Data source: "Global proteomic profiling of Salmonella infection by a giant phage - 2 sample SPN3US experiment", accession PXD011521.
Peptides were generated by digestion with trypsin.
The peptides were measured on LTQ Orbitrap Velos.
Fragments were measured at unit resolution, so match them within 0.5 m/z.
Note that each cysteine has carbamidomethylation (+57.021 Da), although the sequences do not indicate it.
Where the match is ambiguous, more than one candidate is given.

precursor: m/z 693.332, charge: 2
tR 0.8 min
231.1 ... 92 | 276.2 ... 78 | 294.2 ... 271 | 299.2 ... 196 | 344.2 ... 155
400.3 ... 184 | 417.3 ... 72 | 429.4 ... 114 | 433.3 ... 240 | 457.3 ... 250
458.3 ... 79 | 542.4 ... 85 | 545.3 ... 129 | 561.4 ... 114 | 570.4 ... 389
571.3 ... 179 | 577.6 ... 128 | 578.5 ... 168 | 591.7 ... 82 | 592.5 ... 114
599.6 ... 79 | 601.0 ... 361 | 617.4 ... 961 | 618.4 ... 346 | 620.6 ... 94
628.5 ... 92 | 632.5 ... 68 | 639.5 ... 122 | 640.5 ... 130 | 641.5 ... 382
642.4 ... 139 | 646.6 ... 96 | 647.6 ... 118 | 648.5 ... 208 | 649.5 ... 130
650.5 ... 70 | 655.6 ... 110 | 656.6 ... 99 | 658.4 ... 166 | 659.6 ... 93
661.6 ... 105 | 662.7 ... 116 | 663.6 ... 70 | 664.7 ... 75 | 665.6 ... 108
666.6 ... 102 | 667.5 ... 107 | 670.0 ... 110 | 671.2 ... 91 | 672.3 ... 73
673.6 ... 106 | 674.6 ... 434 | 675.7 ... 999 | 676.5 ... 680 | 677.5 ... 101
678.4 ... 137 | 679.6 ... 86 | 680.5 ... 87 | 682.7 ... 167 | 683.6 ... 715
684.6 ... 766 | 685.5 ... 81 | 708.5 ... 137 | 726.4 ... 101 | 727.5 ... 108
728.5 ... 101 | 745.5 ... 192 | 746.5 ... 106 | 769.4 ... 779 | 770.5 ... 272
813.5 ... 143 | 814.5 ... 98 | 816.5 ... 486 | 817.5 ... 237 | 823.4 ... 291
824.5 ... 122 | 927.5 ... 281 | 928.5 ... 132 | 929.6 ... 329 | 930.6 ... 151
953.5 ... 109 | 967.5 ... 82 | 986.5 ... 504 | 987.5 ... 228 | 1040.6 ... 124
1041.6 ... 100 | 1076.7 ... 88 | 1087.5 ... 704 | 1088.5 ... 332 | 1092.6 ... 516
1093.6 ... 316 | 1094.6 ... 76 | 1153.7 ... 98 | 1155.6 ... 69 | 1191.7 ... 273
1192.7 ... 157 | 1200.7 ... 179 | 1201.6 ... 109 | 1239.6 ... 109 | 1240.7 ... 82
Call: NALTYDFQSAQK
Match confidence: very high
Alternatives: none
Bond coverage: 9 of 11
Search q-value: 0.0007
Measured neutral mass: 1384.649 Da
Order not fixed by the main ion series: N1-A2, A10-Q11
Fragment assignments: 433.3 (y(4)), 561.4 (y(5)), 708.5 (y(6)), 823.4 (y(7)), 986.5 (y(8)), 1087.5 (y(9)), 1200.7 (y(10)), 601.0 (y(10)++), 299.2 (b(3)), 400.3 (b(4)), 678.4 (b(6)), 953.5 (b(8)), 1040.6 (b(9)), 1239.6 (b(11)), 545.3 (b(5)-H2O), 684.6 (prec-H2O++), 824.5 (y(7) M+1), 987.5 (y(8) M+1), 1041.6 (b(9) M+1), 1088.5 (y(9) M+1), 1201.6 (y(10) M+1), 1240.7 (b(11) M+1)